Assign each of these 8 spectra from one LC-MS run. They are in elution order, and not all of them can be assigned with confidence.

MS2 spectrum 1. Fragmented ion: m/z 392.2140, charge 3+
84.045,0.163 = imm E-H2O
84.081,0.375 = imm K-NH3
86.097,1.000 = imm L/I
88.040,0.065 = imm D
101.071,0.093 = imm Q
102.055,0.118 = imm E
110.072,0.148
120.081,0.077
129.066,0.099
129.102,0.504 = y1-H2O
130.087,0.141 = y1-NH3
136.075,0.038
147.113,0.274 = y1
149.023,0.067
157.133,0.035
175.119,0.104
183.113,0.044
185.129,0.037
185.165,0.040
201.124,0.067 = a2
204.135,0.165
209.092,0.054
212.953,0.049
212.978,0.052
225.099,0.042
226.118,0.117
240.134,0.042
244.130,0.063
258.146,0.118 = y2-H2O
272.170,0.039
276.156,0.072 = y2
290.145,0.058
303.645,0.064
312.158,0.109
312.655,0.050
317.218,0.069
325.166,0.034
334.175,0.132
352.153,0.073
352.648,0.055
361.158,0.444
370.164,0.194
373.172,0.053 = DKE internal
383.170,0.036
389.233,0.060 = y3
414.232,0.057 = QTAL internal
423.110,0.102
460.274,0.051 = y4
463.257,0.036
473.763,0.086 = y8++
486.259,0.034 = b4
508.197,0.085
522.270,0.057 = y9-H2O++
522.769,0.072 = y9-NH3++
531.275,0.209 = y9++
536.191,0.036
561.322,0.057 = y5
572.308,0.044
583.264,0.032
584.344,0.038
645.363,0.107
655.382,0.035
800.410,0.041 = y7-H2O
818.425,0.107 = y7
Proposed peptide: LDKEQTALEK (0.99)
Precursor error: -3.4 ppm
Cleavages seen: 9 of 9
Residues the ladder does not order: none

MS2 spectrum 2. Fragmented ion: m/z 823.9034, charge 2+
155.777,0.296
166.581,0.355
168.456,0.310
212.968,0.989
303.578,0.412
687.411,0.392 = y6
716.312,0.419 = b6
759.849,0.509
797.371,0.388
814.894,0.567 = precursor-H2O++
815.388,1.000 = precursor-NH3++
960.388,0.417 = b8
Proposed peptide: REDLSDEDKLNNAK (0.60); else anything else (0.40)

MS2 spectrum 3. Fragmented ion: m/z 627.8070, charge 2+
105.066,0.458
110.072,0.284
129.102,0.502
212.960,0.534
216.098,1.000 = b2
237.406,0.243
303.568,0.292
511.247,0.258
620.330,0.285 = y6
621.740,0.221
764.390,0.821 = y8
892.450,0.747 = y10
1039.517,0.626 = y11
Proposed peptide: SQFGAGSTSTGVR (0.90)
Precursor error: -0.5 ppm
Cleavages seen: 4 of 12
Residues the ladder does not order: S1-Q2, G4-A5, G6-S7, T8-R13

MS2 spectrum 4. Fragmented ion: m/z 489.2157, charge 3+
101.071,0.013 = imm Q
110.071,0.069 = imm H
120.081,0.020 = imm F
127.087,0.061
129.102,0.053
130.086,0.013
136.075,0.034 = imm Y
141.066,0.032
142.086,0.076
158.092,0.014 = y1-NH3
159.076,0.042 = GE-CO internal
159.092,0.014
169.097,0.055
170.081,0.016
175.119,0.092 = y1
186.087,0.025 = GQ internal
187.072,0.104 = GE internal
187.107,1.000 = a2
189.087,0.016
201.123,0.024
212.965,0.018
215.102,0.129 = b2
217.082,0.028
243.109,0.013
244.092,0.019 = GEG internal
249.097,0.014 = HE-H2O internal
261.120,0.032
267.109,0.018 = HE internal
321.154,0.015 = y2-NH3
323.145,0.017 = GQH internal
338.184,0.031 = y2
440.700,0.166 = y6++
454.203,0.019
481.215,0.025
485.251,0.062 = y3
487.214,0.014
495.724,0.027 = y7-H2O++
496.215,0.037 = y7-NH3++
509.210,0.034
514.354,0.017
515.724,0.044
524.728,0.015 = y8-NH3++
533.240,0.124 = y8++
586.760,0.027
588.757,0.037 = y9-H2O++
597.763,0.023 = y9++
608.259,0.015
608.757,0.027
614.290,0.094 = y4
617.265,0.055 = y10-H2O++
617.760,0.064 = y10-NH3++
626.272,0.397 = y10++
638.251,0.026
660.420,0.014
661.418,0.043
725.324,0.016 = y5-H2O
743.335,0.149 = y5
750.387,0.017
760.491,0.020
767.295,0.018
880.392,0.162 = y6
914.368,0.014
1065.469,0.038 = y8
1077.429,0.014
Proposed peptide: DVGEGQHEEFYR (0.99)
Precursor error: -1.2 ppm
Cleavages seen: 9 of 11
Residues the ladder does not order: D1-V2, G5-Q6

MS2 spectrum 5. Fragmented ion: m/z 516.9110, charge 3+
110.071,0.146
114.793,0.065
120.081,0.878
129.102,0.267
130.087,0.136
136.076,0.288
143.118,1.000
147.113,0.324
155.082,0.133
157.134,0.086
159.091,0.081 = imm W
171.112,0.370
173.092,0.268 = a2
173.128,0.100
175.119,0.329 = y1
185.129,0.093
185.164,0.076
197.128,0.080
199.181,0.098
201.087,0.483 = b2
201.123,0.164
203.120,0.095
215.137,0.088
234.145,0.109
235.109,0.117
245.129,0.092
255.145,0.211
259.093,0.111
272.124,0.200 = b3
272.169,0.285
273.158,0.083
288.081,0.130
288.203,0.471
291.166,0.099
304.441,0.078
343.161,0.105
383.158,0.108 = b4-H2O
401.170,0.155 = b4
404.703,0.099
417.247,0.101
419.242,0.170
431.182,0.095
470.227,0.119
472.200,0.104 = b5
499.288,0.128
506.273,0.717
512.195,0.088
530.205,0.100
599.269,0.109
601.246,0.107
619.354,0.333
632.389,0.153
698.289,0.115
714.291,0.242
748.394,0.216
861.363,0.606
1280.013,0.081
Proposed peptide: AEAEAASEVWC[+71.0371]RR (0.90)
Precursor error: -2.5 ppm
Cleavages seen: 5 of 12
Residues the ladder does not order: A1-E2, A6-R12

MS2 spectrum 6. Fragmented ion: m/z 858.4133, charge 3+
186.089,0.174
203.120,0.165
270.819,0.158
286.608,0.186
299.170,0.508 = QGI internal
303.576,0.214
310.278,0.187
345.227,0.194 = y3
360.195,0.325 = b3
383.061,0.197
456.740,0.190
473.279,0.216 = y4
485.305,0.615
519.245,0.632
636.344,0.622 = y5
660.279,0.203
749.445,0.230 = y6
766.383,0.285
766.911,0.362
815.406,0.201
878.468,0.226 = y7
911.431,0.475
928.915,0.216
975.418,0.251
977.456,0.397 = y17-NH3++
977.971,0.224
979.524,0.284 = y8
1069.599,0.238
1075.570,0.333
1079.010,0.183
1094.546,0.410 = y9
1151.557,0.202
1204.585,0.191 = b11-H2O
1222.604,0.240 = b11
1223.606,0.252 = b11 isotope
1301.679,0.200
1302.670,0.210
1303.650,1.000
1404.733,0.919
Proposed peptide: M[+15.9949]VIWGANAYVTEQDTEIYQGIR (0.90)
Precursor error: -3.4 ppm
Cleavages seen: 9 of 21
Residues the ladder does not order: M1-I3, W4-T11, E12-Q13, G20-R22

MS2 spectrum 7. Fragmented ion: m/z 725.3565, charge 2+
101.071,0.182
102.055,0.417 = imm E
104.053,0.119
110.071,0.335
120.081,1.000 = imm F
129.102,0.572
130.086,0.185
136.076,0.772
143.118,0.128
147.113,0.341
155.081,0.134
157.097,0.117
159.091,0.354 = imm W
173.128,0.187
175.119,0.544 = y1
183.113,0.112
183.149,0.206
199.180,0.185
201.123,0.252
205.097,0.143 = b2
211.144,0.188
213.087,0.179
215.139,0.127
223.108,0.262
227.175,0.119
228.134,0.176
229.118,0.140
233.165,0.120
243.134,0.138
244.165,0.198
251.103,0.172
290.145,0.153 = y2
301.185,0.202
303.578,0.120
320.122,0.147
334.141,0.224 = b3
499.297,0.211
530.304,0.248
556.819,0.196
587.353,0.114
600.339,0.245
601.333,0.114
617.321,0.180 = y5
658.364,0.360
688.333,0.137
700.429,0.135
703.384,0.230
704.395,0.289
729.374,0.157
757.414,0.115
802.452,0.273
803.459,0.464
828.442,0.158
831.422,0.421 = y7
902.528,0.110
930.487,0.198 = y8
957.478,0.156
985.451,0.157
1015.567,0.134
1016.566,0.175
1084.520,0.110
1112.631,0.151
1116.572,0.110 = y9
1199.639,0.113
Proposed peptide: FGEWVDVVIDDR (0.99)
Precursor error: +3.3 ppm
Cleavages seen: 7 of 11
Residues the ladder does not order: F1-G2, D6-V7, V8-D10

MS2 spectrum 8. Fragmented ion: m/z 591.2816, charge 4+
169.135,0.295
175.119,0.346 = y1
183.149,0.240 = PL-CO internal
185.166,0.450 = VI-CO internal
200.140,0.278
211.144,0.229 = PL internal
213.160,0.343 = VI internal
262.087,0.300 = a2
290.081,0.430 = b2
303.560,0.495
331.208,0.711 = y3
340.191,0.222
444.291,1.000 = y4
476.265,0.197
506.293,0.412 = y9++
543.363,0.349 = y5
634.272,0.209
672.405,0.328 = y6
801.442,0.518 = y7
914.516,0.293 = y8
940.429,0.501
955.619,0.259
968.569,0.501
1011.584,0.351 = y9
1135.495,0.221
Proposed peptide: DC[+71.0371]PVSSFNEWDPLEEVIVGR (0.90)
Precursor error: +1.1 ppm
Cleavages seen: 9 of 19
Residues the ladder does not order: D1-C2, P3-D11, V18-G19

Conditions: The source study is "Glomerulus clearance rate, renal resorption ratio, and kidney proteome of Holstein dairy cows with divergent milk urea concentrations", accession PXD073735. Sample origin: Bos taurus. Conditions of this sample: strain: German Holstein; material: kidney cortex and medulla; medium: total mixed ration, 15% crude protein. The proteins were cleaved with trypsin. MS instrument: Q Exactive HF.